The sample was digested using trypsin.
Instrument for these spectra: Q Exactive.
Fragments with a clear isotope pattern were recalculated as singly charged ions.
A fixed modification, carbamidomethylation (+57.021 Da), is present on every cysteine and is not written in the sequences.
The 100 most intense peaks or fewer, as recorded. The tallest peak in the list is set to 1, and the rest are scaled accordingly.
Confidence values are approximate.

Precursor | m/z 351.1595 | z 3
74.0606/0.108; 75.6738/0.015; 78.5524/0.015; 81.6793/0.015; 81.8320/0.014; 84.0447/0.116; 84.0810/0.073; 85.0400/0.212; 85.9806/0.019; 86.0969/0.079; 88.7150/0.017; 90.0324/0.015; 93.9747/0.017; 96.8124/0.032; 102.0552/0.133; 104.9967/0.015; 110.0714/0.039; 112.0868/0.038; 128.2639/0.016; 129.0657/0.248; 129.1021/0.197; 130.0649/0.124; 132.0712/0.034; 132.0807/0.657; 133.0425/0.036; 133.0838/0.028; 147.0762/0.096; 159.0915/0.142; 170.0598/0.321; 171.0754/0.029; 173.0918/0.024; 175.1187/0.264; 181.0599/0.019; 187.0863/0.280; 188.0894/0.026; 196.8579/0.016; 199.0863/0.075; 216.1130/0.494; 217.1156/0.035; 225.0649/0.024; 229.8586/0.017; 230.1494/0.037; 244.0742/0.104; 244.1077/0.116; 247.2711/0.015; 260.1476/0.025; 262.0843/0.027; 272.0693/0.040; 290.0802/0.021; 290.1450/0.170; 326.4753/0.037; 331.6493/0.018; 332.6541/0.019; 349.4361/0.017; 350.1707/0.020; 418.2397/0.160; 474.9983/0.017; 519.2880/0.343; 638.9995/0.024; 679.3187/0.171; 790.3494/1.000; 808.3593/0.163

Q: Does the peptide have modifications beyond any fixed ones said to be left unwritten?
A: No modification to report.

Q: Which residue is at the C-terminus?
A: R, that is, arginine.

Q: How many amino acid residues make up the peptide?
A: 8 residues long.

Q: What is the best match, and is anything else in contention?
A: GWECTKDR
How sure: 99%

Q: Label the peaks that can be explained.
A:
790.35	y6-H2O
216.11	a2
519.29	y4
175.12	y1
679.32	y5
290.15	y2
808.36	y6
418.24	y3
159.09	Imm-W
102.06	Imm-E
244.11	b2
84.04	Imm-E-H2O
74.06	Imm-T
244.07	internal-CT-H2O
84.08	Imm-K-NH3
272.07	internal-EC-H2O
112.09	Imm-R-NH3
230.15	internal-TK
133.04	Imm-C(cam)
217.12	a2 iso1
262.08	internal-CT
260.15	y4++
290.08	internal-EC
331.65	y5-NH3++

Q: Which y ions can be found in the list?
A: y1, y2, y3, y4, y5 and y6.

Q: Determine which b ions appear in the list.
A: b2.

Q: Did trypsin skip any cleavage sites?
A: 1 skipped, after K6.